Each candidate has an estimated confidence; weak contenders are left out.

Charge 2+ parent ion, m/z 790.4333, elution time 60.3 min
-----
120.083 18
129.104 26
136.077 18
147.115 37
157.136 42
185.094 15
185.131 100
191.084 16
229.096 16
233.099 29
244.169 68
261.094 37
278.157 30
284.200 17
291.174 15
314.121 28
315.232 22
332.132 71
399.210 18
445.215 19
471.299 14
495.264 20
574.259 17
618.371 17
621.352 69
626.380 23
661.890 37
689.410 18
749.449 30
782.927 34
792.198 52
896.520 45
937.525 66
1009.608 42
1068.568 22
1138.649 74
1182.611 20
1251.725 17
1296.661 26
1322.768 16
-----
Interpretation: IAVNNMFTAFNLPK
Match probability: 99%
Theoretical neutral mass: 1578.8228 Da; Mass error: +18.5 ppm; Matched intensity: 39%; Backbone bonds with an ion: 10 of 13; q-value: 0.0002; Protein match: RDD family protein (RAK27_04990, A0AAW9K2P3); Location: 133-146; Observed mass: 1578.852 Da
Interpreted peaks:
y1: 147.115
y2: 244.169
y4: 471.299
y5: 618.371
y6: 689.410
y8: 937.525
y9: 1068.568
y10: 1182.611
y11: 1296.661
b2: 185.131
b3: 284.200
y1-H2O: 129.104
b5-NH3: 495.264
a2: 157.136
immonium F: 120.083

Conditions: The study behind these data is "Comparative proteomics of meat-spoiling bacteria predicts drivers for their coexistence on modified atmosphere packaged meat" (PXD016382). Sample conditions: material: bacterial cells; medium: meat simulation medium; time: exponential growth phase. Digestion protease: trypsin. Spectra were acquired by HCD fragmentation; the instrument was Q Exactive HF-X.